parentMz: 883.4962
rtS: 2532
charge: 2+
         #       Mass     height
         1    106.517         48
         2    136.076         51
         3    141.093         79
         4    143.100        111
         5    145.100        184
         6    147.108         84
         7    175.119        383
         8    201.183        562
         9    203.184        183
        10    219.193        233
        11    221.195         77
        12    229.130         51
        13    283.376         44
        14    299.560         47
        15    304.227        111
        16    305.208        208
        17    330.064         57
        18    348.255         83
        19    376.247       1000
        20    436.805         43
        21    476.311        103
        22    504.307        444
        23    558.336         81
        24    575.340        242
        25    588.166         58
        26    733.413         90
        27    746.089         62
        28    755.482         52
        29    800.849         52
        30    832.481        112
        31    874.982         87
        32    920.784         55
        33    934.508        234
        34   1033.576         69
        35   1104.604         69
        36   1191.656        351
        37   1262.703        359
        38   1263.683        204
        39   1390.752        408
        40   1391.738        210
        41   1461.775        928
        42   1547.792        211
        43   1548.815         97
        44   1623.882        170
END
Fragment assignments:
175.119: y1
558.336: y5
934.508: y8
1033.576: y9
1104.604: y10
1191.656: y11
1262.703: y12
1390.752: y13
376.247: b1
504.307: b2
575.340: b3
733.413: b5
832.481: b6
229.130: y2-NH3
348.255: a1
476.311: a2
874.982: p-NH3 2+
136.076: imm. Y
ID: [+304.2054]-AQASAVYNVAQLAR
Confidence: secure, 99%
Modifications: an iTRAQ 8-plex tag on the N-terminus | Formula: C70[13C]7H128N23[15N]O23 | Calculated monoisotopic mass: 1764.9789 Da | Precursor error: -0.6 ppm | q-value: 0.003 | Protein match: CBS domain-containing protein (PCOR1329_LOCUS65807, A0ABN9WBI3) | Protein positions: 161-174 | Measured neutral mass: 1764.978 Da | Order taken from the database: Y7-V9, A10-A13

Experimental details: The specimen is from Prorocentrum donghaiense. Experimental condition: material: cells; medium: K medium in filtered seawater (30 psu); itraq mix: 19, 22, 25 and 28 °C, two biological replicates each. The sample was digested using trypsin. Fragmentation by HCD; spectra measured on Q Exactive.